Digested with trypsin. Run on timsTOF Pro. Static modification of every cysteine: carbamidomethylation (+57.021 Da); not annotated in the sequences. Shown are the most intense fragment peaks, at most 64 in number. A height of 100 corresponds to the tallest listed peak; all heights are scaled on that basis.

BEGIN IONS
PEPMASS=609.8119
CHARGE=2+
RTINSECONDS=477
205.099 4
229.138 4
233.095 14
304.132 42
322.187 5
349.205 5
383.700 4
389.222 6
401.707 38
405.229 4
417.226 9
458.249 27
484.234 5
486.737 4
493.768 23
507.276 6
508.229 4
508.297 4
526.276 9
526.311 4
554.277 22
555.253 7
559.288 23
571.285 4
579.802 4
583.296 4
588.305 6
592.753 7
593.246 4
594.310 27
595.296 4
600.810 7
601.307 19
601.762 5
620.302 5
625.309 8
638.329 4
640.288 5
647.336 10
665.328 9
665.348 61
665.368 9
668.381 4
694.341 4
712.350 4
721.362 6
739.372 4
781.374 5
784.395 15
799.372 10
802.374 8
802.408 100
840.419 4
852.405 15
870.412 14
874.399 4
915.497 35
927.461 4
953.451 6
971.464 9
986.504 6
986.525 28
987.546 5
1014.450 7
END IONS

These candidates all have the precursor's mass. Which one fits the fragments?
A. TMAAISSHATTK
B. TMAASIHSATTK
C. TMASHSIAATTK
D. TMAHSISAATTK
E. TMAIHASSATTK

Answer: E

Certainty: 99%
Fragment matches: 205.099 -> a2 | 233.095 -> b2 | 304.132 -> b3 | 322.187 -> internal-AIH | 349.205 -> y3 | 401.707 -> y8 2+ | 458.249 -> y9 2+ | 493.768 -> y10 2+ | 507.276 -> y5 | 554.277 -> b5 | 559.288 -> y11 2+ | 594.310 -> y6 | 600.810 -> precursor-H2O 2+ | 601.307 -> precursor-NH3 2+ | 625.309 -> b6 | 647.336 -> y7-H2O | 665.348 -> y7 | 694.341 -> b7-H2O | 712.350 -> b7 | 781.374 -> b8-H2O | 784.395 -> y8-H2O | 799.372 -> b8 | 802.408 -> y8 | 852.405 -> b9-H2O | 870.412 -> b9 | 915.497 -> y9 | 953.451 -> b10-H2O | 971.464 -> b10 | 986.525 -> y10